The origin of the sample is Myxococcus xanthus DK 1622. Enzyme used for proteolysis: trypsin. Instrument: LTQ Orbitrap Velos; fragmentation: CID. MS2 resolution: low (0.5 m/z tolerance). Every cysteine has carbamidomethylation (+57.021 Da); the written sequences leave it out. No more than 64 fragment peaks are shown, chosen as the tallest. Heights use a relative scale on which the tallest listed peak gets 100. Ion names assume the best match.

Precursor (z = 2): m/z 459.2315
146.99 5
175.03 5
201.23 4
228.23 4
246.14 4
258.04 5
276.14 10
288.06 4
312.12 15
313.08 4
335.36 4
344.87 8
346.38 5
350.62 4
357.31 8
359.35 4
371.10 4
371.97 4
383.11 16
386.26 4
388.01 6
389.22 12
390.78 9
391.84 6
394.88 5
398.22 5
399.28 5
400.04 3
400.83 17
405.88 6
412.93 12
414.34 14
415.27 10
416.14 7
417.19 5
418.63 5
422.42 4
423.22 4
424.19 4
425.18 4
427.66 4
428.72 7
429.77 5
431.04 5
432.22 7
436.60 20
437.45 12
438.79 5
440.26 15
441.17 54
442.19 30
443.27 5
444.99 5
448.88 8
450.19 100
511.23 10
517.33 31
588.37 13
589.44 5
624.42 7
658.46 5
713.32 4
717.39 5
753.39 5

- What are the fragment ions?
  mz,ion
276.14,y2
389.22,y3
517.33,y5
588.37,y6
717.39,y7
312.12,b3-H2O
383.11,b4-H2O
440.26,b5-H2O
511.23,b6-H2O
753.39,b8-H2O
450.19,precursor-H2O²⁺
589.44,y6 M+1

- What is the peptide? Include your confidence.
  EAEAGAIEK
Confidence: confident

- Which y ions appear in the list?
  y2, y3, y5, y6 and y7.

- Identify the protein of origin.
  Inner membrane protein YqiK (MXAN_3571, Q1D6G2), residues 480 to 488.

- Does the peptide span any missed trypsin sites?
  No, none.

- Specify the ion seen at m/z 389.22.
  For m/z 389.22, the assignment is y3: the last 3 residues (IEK), charge 1+.